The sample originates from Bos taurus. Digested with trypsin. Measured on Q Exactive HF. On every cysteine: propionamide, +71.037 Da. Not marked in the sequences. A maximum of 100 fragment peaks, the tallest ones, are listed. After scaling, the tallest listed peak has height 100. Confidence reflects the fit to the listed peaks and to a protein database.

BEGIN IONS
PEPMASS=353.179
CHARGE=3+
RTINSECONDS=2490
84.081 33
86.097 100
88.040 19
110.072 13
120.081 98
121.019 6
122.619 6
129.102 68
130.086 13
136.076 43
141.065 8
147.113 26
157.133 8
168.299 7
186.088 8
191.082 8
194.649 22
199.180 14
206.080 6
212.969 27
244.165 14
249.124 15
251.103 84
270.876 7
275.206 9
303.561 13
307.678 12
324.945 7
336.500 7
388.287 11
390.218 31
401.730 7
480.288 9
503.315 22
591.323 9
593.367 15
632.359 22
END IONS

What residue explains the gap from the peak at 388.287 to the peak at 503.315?
The gap comes to 115.028. The residue that fits is aspartate (D), residue mass 115.027.

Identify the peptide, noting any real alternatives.
1) DYFEDLKK (0.99)

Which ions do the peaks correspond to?
86.097 imm. L/I, 120.081 imm. F, 251.103 a2, 129.102 y1-H2O, 136.076 imm. Y, 84.081 imm. K-NH3, 390.218 y6 2+, 147.113 y1, 632.359 y5, 503.315 y4, 194.649 y3 2+, 88.040 a1, 130.086 y1-NH3, 307.678 y5-H2O 2+, 388.287 y3, 275.206 y2

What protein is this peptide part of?
PGM2 protein (PGM2, A6QQ11), residues 243 to 250.

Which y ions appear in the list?
y1, y2, y3, y4, y5 and y6.

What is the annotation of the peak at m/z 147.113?
The peak at m/z 147.113 comes from y1, that is, the last residue (K), charge 1+.